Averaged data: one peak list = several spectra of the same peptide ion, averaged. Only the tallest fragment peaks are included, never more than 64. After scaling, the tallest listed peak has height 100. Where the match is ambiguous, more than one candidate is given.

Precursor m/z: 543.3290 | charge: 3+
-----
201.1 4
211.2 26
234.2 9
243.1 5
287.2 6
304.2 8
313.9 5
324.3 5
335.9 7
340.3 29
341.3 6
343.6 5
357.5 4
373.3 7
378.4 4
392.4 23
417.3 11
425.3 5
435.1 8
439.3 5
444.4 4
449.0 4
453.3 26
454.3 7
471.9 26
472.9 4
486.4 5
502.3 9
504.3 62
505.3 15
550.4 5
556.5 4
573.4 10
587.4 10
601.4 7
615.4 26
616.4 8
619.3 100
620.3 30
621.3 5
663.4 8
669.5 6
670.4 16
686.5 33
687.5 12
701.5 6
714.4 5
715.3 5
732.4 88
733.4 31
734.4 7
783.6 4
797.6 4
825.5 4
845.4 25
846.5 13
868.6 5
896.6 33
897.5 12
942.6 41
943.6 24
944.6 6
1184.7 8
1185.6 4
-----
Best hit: VKPL[+6.0201]ELPLLDSLER
Assignment confidence: high, 99%
Modified residues: a heavy SILAC label on L4
Elemental formula: C68[13C]6H128N18O22
Monoisotopic mass: 1626.9652 Da
Order taken from the database: V1-L4, E13-R14
Peak labels: 619.3 -> y5, 732.4 -> y6, 504.3 -> y4, 942.6 -> y8, 686.5 -> b6, 896.6 -> b8, 733.4 -> y6 isotope, 620.3 -> y5 isotope, 211.2 -> b2-NH3, 471.9 -> y8++, 845.4 -> y7, 943.6 -> y8 isotope, 392.4 -> b7++, 846.5 -> y7 isotope, 897.5 -> b8 isotope, 687.5 -> b6 isotope, 417.3 -> y3, 573.4 -> b5, 663.4 -> b12++, 1184.7 -> y10, 304.2 -> y2, 601.4 -> y5-H2O, 669.5 -> b6-NH3, 714.4 -> y6-H2O, 783.6 -> b7, 1185.6 -> y10 isotope, 449.0 -> b8++, 444.4 -> b4

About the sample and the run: In terms of species, the sample is from Escherichia coli. Ions fragmented via HCD. Fragment tolerance: 0.5 m/z.